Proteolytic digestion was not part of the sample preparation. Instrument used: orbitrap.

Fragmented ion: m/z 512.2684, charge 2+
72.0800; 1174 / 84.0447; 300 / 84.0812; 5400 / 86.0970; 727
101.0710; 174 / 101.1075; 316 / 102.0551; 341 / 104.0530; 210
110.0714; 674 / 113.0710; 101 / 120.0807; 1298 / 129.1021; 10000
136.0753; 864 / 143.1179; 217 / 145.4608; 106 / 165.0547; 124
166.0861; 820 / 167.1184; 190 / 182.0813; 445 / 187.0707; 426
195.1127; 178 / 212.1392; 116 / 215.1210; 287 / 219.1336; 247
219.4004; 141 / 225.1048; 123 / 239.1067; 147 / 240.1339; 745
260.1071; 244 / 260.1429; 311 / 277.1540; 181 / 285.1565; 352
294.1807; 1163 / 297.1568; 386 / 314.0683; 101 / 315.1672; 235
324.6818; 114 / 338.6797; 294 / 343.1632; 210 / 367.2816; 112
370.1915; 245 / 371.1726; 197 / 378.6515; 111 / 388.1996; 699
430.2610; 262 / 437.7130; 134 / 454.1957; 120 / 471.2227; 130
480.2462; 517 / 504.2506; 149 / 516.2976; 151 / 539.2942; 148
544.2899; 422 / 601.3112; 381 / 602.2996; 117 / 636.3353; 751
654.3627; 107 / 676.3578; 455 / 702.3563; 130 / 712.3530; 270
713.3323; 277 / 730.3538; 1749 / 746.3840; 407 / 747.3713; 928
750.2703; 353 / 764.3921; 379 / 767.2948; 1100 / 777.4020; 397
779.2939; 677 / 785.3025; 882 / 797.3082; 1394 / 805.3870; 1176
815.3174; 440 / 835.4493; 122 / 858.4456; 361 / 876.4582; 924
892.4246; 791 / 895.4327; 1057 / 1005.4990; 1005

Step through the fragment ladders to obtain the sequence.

Precursor: m/z 512.2684; charge: 2+; neutral mass: 1022.522 Da.

From the C-terminus, the y series, with water plus one proton (19.018) as its origin:
y1 166.0861: +147.0683 = F
y2 294.1807: +128.0946 = K
y ion 480.2462: +186.0655 = perhaps W, or A + D, or E + G (order unknown)
y ion 636.3353: +156.0891 = perhaps R, or G + V (order unknown)
y ion 764.3921: +128.0568 = Q
y ion 895.4327: +131.0406 = M
Intact peptide (MH+) less the final y ion: 128.10 = K

b series, read from the N-terminus, beginning at a proton (1.007):
b2 260.1429: +259.1356 = perhaps K + M (order unknown)
b3 388.1996: +128.0567 = Q
b ion 544.2899: +156.0903 = perhaps R, or G + V (order unknown)
b ion 601.3112: +57.0213 = G
b ion 730.3538: +129.0426 = E
b ion 858.4456: +128.0918 = K
The gap from the last b ion to the whole peptide (MH+, less water) is 147.07, which corresponds to F

So far the sequence reads KMQ<156.0903>GEKF, with masses in place of the unread parts.

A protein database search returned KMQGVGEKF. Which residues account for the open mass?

Gap 156.0903 -> GV (156.090)
Peptide mass: 1022.522 Da (calculated).

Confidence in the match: high
Interpreted peaks: y1+ = 166.0861 | y2+ = 294.1807 | y4+ = 480.2462 | y6+ = 636.3353 | y7+ = 764.3921 | y8+ = 895.4327 | b2+ = 260.1429 | b3+ = 388.1996 | b5+ = 544.2899 | b6+ = 601.3112 | b7+ = 730.3538 | b8+ = 858.4456 | y2-NH3+ = 277.1540 | y7-H2O+ = 746.3840 | y7-NH3+ = 747.3713 | b3-H2O+ = 370.1915 | b3-NH3+ = 371.1726 | b7-NH3+ = 713.3323 | a1+ = 101.1075 | a5+ = 516.2976 | a7+ = 702.3563 | QGV internal = 285.1565 | GEK-H2O internal = 297.1568 | GEK internal = 315.1672 | GVGE internal = 343.1632 | immonium V = 72.0800 | immonium E-H2O = 84.0447 | immonium K-NH3 = 84.0812 | immonium Q = 101.0710 | immonium E = 102.0551 | immonium M = 104.0530 | immonium F = 120.0807